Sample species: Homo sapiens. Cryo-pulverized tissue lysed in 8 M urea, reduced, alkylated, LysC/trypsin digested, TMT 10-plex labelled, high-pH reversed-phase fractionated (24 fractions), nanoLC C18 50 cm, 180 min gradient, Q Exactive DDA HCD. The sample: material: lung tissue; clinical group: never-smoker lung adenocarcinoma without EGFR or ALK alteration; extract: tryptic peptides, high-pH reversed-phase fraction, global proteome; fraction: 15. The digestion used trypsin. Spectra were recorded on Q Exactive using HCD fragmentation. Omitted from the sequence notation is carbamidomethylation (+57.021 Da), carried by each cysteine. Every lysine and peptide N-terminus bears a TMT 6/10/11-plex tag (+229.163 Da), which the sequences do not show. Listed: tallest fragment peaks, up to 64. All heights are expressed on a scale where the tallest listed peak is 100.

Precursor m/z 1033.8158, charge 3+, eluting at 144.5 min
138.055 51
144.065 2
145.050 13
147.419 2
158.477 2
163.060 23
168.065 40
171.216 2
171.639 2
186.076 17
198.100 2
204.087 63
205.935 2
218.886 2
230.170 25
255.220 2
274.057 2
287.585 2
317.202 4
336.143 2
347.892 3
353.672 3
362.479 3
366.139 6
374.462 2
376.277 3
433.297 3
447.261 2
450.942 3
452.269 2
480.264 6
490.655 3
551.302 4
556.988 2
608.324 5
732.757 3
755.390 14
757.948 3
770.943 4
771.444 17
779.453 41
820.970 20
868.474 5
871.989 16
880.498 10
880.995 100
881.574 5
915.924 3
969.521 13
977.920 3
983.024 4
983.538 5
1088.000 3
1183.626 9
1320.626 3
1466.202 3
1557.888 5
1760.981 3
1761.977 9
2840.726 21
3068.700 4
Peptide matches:
- SYAGFLTVN[+1540.5285]K picked at isotope +1 (good, 90%)
Theoretical neutral mass: 3097.4253 Da
Matched intensity: 66%
Protein: Probable serine carboxypeptidase CPVL (CPVL, Q9H3G5)
Protein positions: 73-82
Taxon: Homo sapiens
Stretches of unproven order: V8-N9
Assignments:
138.055  HexNAc fragment oxonium
144.065  HexNAc fragment oxonium
168.065  HexNAc-2H2O oxonium
186.076  HexNAc-H2O oxonium
204.087  HexNAc oxonium
230.170  tag ion
317.202  b1
366.139  HexHexNAc oxonium
376.277  y1
452.269  a2
480.264  b2
551.302  b3
608.324  b4
755.390  b5
779.453  Y0 2+
868.474  b6
880.995  Y1 2+
969.521  b7
1557.888  Y0
1760.981  Y1
1761.977  Y1 13C